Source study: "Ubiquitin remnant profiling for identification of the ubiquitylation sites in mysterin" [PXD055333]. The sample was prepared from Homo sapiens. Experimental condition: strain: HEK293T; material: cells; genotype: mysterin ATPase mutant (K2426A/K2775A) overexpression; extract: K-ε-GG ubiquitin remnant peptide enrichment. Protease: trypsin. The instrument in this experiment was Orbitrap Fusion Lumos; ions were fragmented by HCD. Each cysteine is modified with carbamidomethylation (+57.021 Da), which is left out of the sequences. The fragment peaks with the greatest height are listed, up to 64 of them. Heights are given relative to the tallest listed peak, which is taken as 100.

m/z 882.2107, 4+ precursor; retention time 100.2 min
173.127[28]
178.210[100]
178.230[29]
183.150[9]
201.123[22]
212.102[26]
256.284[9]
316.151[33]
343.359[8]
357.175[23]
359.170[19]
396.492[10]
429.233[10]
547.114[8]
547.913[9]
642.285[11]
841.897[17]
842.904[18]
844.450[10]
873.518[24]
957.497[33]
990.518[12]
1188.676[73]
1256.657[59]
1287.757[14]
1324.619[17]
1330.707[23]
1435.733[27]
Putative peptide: SLDIQVPNFPADETK(gg)GFHQVPFAPIVFIER - fairly confident
PTMs: a diglycine remnant of ubiquitin on K15
Elemental formula: C164H245N41O46
Theoretical neutral mass: 3524.8092 Da
Error: +1.3 ppm
Bonds covered: 9 of 29
Protein match: Glutamine--tRNA ligase (QARS1, P47897)
Protein's organism: Homo sapiens
Neutral mass: 3524.814 Da
Order not fixed by the main ion series: S1-L2, P7-F9, P10-Q19, P21-A23, P24-R30
Identified fragments: 173.127 a2, 201.123 b2, 212.102 int PN, 316.151 b3, 357.175 int DIQ, 359.170 int PNF, 429.233 b4, 642.285 int PNFPAD, 873.518 y7, 957.497 y24+++, 990.518 y25+++, 1188.676 y10, 1256.657 y21++, 1287.757 y11, 1435.733 y24++